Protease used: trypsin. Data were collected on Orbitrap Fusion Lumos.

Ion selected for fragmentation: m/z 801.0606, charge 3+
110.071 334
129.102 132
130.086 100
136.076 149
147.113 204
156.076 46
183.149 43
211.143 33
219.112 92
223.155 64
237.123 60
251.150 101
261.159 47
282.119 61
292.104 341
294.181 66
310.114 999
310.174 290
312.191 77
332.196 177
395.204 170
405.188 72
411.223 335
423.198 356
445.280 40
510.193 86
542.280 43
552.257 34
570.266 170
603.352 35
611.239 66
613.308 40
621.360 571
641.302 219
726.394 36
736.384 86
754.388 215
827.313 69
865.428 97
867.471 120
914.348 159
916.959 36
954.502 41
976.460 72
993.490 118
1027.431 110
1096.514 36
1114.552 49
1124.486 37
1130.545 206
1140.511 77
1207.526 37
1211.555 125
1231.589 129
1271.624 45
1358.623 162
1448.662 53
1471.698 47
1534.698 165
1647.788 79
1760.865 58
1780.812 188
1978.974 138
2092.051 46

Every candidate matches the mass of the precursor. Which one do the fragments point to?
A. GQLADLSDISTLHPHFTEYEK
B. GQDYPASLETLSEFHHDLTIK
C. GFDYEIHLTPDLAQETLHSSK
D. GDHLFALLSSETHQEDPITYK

Best fit: D
b and y ions with a match: 1 for A, 1 for B, 1 for C and 23 for D.

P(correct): 0.99
Peak annotations:
m/z 147.113: y_1
m/z 310.174: y_2
m/z 411.223: y_3
m/z 621.360: y_5
m/z 736.384: y_6
m/z 865.428: y_7
m/z 993.490: y_8
m/z 1130.545: y_9
m/z 1231.589: y_10
m/z 1534.698: y_13
m/z 1647.788: y_14
m/z 1760.865: y_15
m/z 1978.974: y_17
m/z 2092.051: y_18
m/z 310.114: b_3
m/z 423.198: b_4
m/z 570.266: b_5
m/z 641.302: b_6
m/z 754.388: b_7
m/z 867.471: b_8
m/z 954.502: b_9
m/z 1271.624: b_12
m/z 1780.812: b_16
m/z 129.102: y_1-H2O
m/z 130.086: y_1-NH3
m/z 603.352: y_5-H2O
m/z 976.460: y_8-NH3
m/z 292.104: b_3-H2O
m/z 405.188: b_4-H2O
m/z 552.257: b_5-H2O
m/z 282.119: a_3
m/z 395.204: a_4
m/z 613.308: a_6
m/z 726.394: a_7
m/z 183.149: internal PI-CO
m/z 211.143: internal PI
m/z 219.112: internal FA
m/z 223.155: internal HL-CO
m/z 251.150: internal HL
m/z 261.159: internal LF
m/z 294.181: internal PIT-H2O
m/z 312.191: internal PIT
m/z 332.196: internal LFA
m/z 445.280: internal LFAL
m/z 510.193: internal HQED
m/z 110.071: imm H
m/z 136.076: imm Y